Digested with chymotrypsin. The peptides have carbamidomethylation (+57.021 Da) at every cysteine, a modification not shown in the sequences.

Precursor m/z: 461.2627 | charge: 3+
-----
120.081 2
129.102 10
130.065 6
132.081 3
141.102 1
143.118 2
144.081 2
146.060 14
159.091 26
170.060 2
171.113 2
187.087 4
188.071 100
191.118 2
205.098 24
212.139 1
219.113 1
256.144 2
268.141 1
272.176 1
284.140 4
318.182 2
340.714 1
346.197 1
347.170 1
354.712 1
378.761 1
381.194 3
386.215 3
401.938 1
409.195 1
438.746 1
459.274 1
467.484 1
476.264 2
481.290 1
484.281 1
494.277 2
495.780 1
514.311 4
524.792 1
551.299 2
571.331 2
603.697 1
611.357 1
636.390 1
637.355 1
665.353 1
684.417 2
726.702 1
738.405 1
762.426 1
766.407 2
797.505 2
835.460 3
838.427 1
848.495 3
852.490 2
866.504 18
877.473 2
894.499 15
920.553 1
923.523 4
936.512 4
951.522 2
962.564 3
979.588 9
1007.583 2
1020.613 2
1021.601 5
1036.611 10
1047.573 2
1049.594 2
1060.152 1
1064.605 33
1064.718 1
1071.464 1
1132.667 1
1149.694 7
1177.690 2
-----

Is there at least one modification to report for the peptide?
No modifications to list.

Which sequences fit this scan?
KTQRPPWIGLW
Certainty: almost certain

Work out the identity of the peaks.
{"159.09": "imm W", "187.09": "y1-H2O", "205.10": "y1", "212.14": "b2-H2O", "318.18": "y2", "346.20": "b6-NH3^2", "354.71": "b6^2", "381.19": "internal-PPW", "386.22": "internal-TQR", "438.75": "b7-H2O^2", "494.28": "internal-PPWI", "495.78": "b8-NH3^2", "514.31": "b4", "551.30": "internal-PPWIG", "866.50": "a7", "877.47": "b7-NH3", "894.50": "b7", "979.59": "a8", "1007.58": "b8", "1036.61": "a9", "1047.57": "b9-NH3", "1064.61": "b9", "1149.69": "a10", "1177.69": "b10"}

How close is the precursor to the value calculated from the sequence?
The expected m/z is 461.2628, making the error -0.3 ppm.

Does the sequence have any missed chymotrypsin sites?
The enzyme failed to cut after W7 and L10, giving a count of 2.

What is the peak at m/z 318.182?
Ion: y2. m/z: 318.182. Corresponds to the last 2 residues (LW), charge 1+.